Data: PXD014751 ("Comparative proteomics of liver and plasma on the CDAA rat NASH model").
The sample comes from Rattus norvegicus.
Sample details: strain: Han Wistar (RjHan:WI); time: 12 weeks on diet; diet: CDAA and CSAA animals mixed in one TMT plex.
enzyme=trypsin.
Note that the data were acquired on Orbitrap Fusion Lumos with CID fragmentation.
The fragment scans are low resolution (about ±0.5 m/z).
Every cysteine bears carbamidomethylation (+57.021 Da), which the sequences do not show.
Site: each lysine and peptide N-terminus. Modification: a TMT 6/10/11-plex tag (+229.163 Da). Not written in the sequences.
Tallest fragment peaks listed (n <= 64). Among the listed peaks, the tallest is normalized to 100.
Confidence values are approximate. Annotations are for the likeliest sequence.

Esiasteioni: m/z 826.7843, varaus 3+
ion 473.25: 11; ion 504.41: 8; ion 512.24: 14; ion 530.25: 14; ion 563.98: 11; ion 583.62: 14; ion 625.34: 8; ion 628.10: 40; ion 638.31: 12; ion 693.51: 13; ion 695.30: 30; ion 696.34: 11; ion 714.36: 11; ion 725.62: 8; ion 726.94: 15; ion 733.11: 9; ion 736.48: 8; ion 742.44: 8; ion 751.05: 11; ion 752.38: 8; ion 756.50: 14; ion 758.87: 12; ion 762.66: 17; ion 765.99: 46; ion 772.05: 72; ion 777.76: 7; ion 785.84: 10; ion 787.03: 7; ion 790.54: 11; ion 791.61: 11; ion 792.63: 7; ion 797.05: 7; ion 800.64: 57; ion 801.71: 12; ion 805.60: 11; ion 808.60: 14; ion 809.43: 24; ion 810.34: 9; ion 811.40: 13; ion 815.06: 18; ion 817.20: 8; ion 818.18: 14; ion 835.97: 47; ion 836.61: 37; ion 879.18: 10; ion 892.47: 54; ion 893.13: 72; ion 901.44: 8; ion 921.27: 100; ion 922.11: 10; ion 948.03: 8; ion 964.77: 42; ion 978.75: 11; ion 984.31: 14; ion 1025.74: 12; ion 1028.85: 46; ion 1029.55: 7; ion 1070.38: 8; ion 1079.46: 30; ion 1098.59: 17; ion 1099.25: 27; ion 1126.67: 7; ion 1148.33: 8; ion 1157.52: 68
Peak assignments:
mz,ion
638.31,y7
695.30,y8
808.60,y9
811.40,b6
1025.74,b8
1126.67,b9
693.51,b12^2
751.05,b13^2
800.64,b14^2
835.97,b15^2
892.47,b16^2
921.27,b17^2
964.77,b18^2
1028.85,b20^2
1079.46,b21^2
1157.52,b23^2
791.61,b14-18^2
1070.38,b21-18^2
1148.33,b23-18^2
696.34,y8 iso1
ID: VIINAATLTGAMDVALGSGATGVF
Conf.: high
Modifications: only the fixed ones
Calculated mass: 2477.3403 Da
Error: -3.7 ppm
Intensity explained: 45%
Protein: Cytosol aminopeptidase (Lap3, Q68FS4)
Protein positions: 385-408
Species: Rattus norvegicus
Precursor neutral mass: 2477.331 Da
Order taken from the database: V1-A6, T7-L8, G10-M12, G19-A20, G22-V23